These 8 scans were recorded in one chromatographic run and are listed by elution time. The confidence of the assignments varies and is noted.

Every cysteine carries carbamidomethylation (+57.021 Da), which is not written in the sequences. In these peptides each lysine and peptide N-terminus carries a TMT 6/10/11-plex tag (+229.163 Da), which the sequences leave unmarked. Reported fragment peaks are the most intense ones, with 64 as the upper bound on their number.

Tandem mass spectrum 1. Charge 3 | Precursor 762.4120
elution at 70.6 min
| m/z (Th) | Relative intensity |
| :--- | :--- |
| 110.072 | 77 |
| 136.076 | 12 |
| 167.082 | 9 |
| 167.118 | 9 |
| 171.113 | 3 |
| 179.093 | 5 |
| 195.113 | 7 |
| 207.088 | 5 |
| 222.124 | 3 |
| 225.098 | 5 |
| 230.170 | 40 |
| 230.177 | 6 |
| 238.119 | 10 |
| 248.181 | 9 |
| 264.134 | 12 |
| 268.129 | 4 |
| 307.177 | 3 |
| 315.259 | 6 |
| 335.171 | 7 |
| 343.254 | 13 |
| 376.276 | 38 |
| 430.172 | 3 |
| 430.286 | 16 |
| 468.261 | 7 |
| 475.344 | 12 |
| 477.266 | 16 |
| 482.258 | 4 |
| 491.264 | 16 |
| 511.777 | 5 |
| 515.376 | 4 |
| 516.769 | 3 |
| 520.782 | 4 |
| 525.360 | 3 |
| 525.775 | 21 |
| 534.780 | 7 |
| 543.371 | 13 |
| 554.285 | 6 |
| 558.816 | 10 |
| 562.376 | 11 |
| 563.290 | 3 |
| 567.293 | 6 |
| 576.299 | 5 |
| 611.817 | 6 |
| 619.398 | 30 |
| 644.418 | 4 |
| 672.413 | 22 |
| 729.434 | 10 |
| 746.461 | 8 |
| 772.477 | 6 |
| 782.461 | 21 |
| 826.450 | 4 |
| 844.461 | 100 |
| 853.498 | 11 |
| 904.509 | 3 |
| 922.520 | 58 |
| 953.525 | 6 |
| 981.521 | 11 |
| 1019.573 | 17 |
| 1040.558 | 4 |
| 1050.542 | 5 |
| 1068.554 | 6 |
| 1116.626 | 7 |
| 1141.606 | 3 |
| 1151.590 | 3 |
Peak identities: 376.276 -> y1 | 475.344 -> y2 | 562.376 -> y3 | 619.398 -> y4 | 782.461 -> y5 | 853.498 -> y6 | 922.520 -> y7 | 1019.573 -> y8 | 1116.626 -> y9 | 558.816 -> y9++ | 343.254 -> b1 | 430.286 -> b2 | 543.371 -> b3 | 672.413 -> b4 | 729.434 -> b5 | 844.461 -> b6 | 981.521 -> b7 | 491.264 -> b7++ | 1068.554 -> b8 | 534.780 -> b8++ | 904.509 -> y7-H2O | 525.360 -> b3-H2O | 826.450 -> b6-H2O | 482.258 -> b7-H2O++ | 1050.542 -> b8-H2O | 525.775 -> b8-H2O++ | 1151.590 -> b9-H2O | 576.299 -> b9-H2O++ | 315.259 -> a1 | 515.376 -> a3 | 644.418 -> a4 | 953.525 -> a7 | 1040.558 -> a8 | 167.082 -> internal PS(-18.01) | 167.118 -> internal PP-CO | 195.113 -> internal PP | 207.088 -> internal HS-H2O | 225.098 -> internal HS | 238.119 -> internal PS(-18.01)A | 264.134 -> internal PPS(-18.01) | 335.171 -> internal PPS(-18.01)A | 110.072 -> H immonium | 136.076 -> Y immonium | 230.170 -> whole tag
Shortlist:
  LSLEGDHSTPPS(-18.01)AYGSVK: probable, 90%
Share of listed intensity explained: 87%
Bond coverage: 17 of 17

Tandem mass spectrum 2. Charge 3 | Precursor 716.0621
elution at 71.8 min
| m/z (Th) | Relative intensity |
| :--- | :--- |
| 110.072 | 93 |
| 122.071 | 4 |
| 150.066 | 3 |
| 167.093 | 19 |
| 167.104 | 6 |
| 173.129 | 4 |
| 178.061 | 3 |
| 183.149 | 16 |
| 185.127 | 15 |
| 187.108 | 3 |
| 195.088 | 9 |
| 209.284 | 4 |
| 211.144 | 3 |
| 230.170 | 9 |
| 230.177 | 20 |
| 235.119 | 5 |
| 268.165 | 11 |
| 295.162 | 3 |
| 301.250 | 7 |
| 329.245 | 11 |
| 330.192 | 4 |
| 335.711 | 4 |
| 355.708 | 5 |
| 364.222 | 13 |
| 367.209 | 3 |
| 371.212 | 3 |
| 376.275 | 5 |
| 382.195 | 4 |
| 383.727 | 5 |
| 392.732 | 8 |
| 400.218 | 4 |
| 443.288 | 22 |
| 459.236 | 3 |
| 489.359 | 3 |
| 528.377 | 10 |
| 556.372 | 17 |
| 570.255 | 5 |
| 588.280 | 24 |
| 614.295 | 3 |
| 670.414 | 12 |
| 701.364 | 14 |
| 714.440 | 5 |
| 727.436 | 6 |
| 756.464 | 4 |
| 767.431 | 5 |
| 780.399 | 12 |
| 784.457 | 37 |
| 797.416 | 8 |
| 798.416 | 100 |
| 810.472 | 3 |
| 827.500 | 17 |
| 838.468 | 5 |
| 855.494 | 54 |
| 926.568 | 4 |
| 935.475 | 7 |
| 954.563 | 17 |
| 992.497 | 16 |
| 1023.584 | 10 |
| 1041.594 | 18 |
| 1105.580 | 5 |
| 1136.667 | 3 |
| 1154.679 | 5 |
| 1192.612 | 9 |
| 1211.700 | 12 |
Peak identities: no ion series assigned
Shortlist: unidentified

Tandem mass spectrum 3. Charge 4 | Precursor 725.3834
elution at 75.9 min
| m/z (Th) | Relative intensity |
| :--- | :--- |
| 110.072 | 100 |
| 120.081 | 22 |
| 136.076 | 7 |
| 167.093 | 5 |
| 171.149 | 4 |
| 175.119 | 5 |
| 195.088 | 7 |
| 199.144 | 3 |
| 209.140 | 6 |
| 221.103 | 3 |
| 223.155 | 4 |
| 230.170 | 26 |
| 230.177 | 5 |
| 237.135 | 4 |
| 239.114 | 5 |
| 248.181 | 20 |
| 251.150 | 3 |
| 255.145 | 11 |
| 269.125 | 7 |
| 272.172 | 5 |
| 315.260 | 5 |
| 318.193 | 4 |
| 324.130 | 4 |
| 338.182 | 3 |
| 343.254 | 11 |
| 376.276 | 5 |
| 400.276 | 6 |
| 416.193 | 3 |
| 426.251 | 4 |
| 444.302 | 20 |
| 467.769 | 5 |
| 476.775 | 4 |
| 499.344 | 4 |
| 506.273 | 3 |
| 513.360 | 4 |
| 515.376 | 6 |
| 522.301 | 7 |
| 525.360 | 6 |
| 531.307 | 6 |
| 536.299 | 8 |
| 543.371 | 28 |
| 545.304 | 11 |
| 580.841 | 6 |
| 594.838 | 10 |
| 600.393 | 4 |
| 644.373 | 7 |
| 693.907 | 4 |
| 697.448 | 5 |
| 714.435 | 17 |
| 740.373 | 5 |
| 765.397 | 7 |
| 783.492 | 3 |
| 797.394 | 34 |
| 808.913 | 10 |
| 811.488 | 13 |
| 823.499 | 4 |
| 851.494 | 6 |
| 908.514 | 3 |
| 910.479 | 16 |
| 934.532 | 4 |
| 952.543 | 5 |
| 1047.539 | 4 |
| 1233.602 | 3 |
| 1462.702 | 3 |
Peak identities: 175.119 -> y1 | 272.172 -> y2 | 506.273 -> y4 | 740.373 -> y6 | 797.394 -> y7 | 910.479 -> y8 | 1047.539 -> y9 | 1233.602 -> y11 | 343.254 -> b1 | 400.276 -> b2 | 513.360 -> b3 | 600.393 -> b4 | 714.435 -> b5 | 851.494 -> b6 | 426.251 -> b6++ | 952.543 -> b7 | 476.775 -> b7++ | 545.304 -> b8++ | 594.838 -> b9++ | 644.373 -> b10++ | 693.907 -> b11++ | 255.145 -> y2-NH3 | 934.532 -> b7-H2O | 467.769 -> b7-H2O++ | 536.299 -> b8-H2O++ | 315.260 -> a1 | 823.499 -> a6 | 171.149 -> internal VV-CO | 199.144 -> internal VV | 209.140 -> internal HV-CO | 221.103 -> internal HT-H2O | 223.155 -> internal HL-CO | 237.135 -> internal HV | 239.114 -> internal HT | 251.150 -> internal HL | 324.130 -> internal GEH | 338.182 -> internal THV | 110.072 -> H immonium | 120.081 -> F immonium | 136.076 -> Y immonium | 230.170 -> whole tag
Shortlist:
  LGISNHTHVVVYDGEHLGSFYAPR with an M+1 precursor: secure, 99%
Share of listed intensity explained: 68%
Bond coverage: 19 of 23
Source protein: Thiosulfate sulfurtransferase (TST, Q16762)
Organism: Homo sapiens

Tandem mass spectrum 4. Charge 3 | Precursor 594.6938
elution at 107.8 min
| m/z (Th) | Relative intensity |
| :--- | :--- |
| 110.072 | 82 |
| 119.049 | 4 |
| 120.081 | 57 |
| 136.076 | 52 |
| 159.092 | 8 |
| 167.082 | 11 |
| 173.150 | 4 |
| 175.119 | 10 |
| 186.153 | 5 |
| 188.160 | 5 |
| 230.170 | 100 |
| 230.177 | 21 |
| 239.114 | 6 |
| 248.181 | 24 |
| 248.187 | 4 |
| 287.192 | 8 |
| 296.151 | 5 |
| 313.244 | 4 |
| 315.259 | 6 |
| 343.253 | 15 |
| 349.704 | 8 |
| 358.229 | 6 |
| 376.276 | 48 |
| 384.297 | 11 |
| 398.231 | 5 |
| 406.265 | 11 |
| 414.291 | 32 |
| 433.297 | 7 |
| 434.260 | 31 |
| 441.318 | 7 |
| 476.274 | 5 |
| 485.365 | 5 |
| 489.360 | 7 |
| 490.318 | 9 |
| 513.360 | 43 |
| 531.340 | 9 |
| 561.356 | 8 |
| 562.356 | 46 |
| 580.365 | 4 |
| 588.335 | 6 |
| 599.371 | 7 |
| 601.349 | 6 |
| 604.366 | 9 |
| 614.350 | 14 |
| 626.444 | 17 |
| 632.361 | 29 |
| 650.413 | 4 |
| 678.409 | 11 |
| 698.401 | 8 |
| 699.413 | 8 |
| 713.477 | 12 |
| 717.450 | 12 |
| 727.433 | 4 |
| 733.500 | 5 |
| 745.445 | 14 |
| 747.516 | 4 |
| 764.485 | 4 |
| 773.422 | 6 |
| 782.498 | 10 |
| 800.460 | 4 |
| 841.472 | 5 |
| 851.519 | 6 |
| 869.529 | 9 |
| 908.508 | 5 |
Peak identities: 376.276 -> y1 | 562.356 -> y2 | 699.413 -> y3 | 800.460 -> y4 | 343.253 -> b1 | 414.291 -> b2 | 513.360 -> b3 | 626.444 -> b4 | 713.477 -> b5 | 782.498 -> b6 | 869.529 -> b7 | 764.485 -> b6-H2O | 851.519 -> b7-H2O | 315.259 -> a1 | 485.365 -> a3 | 110.072 -> H immonium | 159.092 -> W immonium | 230.170 -> whole tag
Shortlist:
  LAVLSS(-18.01)SLTHWK: uncertain, 60%
  LAVLSSS(-18.01)LTHWK: outside chance, 25%
  something else: outside chance, 15%
The peaks do not settle the modification site.
Source protein: Ragulator complex protein LAMTOR1 (LAMTOR1, Q6IAA8)
Organism: Homo sapiens

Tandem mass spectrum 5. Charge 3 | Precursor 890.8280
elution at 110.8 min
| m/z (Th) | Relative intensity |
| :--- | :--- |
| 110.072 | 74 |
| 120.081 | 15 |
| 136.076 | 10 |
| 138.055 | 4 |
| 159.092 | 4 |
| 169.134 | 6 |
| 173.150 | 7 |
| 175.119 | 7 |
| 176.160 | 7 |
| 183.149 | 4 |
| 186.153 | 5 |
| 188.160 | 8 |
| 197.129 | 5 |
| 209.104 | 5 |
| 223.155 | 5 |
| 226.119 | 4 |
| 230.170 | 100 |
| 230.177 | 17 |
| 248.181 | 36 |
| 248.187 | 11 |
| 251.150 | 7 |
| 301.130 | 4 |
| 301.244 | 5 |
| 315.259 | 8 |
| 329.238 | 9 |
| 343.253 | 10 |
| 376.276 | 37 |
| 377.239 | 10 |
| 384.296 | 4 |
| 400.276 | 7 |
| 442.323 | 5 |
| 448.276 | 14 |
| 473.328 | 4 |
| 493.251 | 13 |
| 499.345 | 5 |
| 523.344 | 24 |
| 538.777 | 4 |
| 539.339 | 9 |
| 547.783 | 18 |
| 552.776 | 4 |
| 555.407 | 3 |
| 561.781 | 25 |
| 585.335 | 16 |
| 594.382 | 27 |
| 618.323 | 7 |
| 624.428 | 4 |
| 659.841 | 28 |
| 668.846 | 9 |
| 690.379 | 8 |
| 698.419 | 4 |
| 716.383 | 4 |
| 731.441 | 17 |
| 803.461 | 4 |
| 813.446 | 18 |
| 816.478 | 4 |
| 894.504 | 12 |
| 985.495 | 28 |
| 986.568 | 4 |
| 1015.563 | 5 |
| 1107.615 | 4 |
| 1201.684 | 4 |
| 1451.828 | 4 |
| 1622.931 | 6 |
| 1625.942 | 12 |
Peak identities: 376.276 -> y1 | 523.344 -> y2 | 594.382 -> y3 | 731.441 -> y4 | 894.504 -> y5 | 1107.615 -> y7 | 377.239 -> b1 | 448.276 -> b2 | 585.335 -> b3 | 698.419 -> b4 | 813.446 -> b5 | 985.495 -> b7 | 493.251 -> b7++ | 561.781 -> b8++ | 618.323 -> b9++ | 668.846 -> b10++ | 552.776 -> b8-H2O++ | 659.841 -> b10-H2O++ | 716.383 -> b11-H2O++ | 209.104 -> internal AH | 223.155 -> internal HI-CO | 251.150 -> internal HI | 301.130 -> internal YH | 110.072 -> H immonium | 120.081 -> F immonium | 136.076 -> Y immonium | 230.170 -> whole tag
Shortlist:
  FAHIDGDHLTLLNVYHAFK with an M+1 precursor: secure, 99%
Share of listed intensity explained: 66%
Bond coverage: 15 of 18
Source protein: ATP-dependent RNA helicase DHX15 (DHX15, O43143)
Organism: Homo sapiens

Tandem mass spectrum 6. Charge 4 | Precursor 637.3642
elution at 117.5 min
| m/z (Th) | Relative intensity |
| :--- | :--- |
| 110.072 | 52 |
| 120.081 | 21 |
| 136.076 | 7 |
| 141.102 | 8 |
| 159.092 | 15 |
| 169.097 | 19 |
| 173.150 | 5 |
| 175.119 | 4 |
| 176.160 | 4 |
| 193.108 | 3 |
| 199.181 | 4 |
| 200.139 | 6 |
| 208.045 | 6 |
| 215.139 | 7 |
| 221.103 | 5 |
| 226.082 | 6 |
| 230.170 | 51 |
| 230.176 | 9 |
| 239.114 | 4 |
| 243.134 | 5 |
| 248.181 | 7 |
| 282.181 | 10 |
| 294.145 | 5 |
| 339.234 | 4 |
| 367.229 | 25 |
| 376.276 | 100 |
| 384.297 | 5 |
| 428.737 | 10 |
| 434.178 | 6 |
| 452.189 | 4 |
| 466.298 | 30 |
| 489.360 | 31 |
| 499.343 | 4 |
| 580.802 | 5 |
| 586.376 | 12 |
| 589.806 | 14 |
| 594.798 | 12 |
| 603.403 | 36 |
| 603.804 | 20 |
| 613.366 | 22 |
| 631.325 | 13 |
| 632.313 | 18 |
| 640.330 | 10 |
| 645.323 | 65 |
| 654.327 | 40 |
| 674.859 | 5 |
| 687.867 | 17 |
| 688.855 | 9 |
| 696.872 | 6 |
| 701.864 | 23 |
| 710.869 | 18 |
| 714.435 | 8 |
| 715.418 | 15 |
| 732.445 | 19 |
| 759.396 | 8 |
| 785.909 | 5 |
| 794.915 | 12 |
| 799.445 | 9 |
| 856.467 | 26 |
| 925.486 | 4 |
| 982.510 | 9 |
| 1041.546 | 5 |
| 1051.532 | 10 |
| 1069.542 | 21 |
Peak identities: 376.276 -> y1 | 489.360 -> y2 | 603.403 -> y3 | 732.445 -> y4 | 367.229 -> b1 | 466.298 -> b2 | 613.366 -> b3 | 799.445 -> b4 | 856.467 -> b5 | 428.737 -> b5++ | 925.486 -> b6 | 982.510 -> b7 | 1069.542 -> b8 | 603.804 -> b9++ | 654.327 -> b10++ | 710.869 -> b11++ | 759.396 -> b12++ | 794.915 -> b13++ | 586.376 -> y3-NH3 | 714.435 -> y4-H2O | 715.418 -> y4-NH3 | 1051.532 -> b8-H2O | 594.798 -> b9-H2O++ | 645.323 -> b10-H2O++ | 701.864 -> b11-H2O++ | 785.909 -> b13-H2O++ | 339.234 -> a1 | 1041.546 -> a8 | 141.102 -> internal PA-CO | 169.097 -> internal PA | 215.139 -> internal TL | 221.103 -> internal HT-H2O | 239.114 -> internal HT | 243.134 -> internal LE | 282.181 -> internal LPA | 110.072 -> H immonium | 120.081 -> F immonium | 159.092 -> W immonium | 230.170 -> whole tag
Shortlist:
  HVFWGS(-18.01)GSHTLPALLENLK: uncertain, 60%
  HVFWGSGS(-18.01)HTLPALLENLK: outside chance, 30%
The peaks do not settle the modification site.
Source protein: Transferrin receptor protein 1 (TFRC, P02786)
Organism: Homo sapiens

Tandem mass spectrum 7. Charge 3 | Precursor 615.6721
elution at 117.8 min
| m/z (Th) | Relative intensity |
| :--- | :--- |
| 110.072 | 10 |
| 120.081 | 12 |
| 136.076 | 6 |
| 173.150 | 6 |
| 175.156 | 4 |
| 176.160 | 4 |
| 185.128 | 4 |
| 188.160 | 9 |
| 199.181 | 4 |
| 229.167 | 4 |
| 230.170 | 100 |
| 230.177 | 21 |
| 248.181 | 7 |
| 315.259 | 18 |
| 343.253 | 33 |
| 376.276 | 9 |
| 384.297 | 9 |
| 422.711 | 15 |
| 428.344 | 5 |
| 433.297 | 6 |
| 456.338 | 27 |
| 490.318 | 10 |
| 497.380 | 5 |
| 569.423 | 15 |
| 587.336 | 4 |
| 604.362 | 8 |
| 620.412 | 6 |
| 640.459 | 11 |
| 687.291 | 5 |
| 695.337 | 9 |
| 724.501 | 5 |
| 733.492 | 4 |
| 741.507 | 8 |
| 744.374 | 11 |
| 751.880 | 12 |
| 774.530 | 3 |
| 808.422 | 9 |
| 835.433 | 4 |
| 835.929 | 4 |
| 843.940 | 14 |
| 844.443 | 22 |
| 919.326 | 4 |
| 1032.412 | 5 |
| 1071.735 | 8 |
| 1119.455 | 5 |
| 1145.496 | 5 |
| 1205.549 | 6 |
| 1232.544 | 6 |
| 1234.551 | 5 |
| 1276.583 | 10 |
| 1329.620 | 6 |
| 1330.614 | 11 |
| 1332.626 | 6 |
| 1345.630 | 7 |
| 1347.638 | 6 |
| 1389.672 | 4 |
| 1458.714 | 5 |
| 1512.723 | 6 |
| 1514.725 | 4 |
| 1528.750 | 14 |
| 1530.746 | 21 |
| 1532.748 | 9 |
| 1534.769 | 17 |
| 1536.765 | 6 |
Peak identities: 376.276 -> y1 | 433.297 -> y2 | 490.318 -> y3 | 604.362 -> y4 | 1205.549 -> y9 | 1276.583 -> y10 | 1389.672 -> y11 | 695.337 -> y11++ | 751.880 -> y12++ | 343.253 -> b1 | 456.338 -> b2 | 569.423 -> b3 | 640.459 -> b4 | 741.507 -> b5 | 587.336 -> y4-NH3 | 315.259 -> a1 | 428.344 -> a2 | 230.170 -> whole tag
Shortlist:
  LLLATMESMNGGK and a sodium ion in place of a proton (+21.982 Da), position not fixed by the fragments: probable, 90%
Source protein: Aldehyde dehydrogenase 1A1 (ALDH1A1, P00352)
Organism: Homo sapiens

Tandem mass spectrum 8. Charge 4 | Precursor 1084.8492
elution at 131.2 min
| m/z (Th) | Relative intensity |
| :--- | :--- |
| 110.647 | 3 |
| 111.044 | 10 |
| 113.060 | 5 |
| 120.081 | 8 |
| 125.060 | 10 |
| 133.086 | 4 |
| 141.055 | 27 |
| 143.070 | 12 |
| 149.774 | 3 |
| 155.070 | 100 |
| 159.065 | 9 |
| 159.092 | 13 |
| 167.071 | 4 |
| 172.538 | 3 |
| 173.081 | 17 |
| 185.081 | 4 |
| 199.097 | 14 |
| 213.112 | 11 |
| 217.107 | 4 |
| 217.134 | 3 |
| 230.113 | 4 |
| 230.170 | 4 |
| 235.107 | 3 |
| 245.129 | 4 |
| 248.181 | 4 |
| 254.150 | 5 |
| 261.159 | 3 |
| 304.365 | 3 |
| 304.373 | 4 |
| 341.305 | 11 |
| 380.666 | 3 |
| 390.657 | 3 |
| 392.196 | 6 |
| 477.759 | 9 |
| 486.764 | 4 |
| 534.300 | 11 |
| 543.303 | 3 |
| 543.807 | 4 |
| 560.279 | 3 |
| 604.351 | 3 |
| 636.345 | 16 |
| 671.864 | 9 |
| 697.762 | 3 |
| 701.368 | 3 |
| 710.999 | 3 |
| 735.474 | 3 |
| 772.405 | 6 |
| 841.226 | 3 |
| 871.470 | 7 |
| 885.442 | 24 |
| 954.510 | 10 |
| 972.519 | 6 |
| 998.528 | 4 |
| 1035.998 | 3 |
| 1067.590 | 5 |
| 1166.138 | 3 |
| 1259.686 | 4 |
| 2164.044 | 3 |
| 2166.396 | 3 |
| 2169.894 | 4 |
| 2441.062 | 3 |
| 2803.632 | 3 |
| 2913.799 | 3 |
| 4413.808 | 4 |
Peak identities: 560.279 -> y5 | 885.442 -> y8 | 998.528 -> y9 | 701.368 -> b4 | 772.405 -> b5 | 871.470 -> b6 | 972.519 -> b7 | 954.510 -> b7-H2O | 1067.590 -> b8-H2O | 120.081 -> F immonium | 159.092 -> W immonium | 230.170 -> whole tag
Shortlist:
  QDLDAVTLWAYALGATVLISAAPFFVLFLIPVESNSPR with an M+2 precursor: uncertain, 60%
  something else: uncertain, 40%

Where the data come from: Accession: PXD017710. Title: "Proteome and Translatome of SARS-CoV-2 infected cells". Species: Homo sapiens. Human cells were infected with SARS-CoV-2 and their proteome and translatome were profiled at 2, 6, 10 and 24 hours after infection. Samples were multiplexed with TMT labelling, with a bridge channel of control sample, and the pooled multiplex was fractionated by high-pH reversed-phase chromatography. The sample: run type: fraction series; material: cells; fraction: 8. The protein sample was treated with trypsin for digestion. Instrument: Q Exactive HF; fragmentation: HCD.